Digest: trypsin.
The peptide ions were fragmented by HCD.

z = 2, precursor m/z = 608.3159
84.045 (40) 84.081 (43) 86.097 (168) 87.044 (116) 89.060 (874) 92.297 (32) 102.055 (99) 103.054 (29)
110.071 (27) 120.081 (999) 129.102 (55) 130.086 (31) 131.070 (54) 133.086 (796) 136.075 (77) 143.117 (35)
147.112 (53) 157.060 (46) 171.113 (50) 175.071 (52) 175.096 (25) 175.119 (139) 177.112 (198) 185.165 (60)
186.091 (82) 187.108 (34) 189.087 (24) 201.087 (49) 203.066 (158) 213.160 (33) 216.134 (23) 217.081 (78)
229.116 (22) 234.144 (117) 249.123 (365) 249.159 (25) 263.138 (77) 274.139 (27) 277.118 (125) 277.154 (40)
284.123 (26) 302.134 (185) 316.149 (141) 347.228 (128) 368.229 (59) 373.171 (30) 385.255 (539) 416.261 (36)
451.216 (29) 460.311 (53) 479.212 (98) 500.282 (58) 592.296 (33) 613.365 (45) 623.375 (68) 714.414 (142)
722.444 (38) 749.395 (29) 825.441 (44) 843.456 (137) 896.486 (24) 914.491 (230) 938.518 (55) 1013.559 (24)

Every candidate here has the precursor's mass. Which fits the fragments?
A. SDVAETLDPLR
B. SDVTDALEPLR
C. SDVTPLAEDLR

A fits best.

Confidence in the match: near certain
Peaks accounted for:
y1	175.119
y3	385.255
y4	500.282
y5	613.365
y6	714.414
y7	843.456
y8	914.491
y9	1013.559
b2	203.066
b3	302.134
b4	373.171
y3-NH3	368.229
y7-H2O	825.441
y8-H2O	896.486
b3-H2O	284.123
a2	175.071
a3	274.139
immonium E-H2O	84.045
immonium L/I	86.097
immonium E	102.055
Likely co-fragmented peptide: FESEVYILSK, 2+, precursor 607.82. Ions: y1 147.112, y2 234.144, b2 277.118, y3 347.228, y4 460.311, y5 623.375, y6 722.444, y8 938.518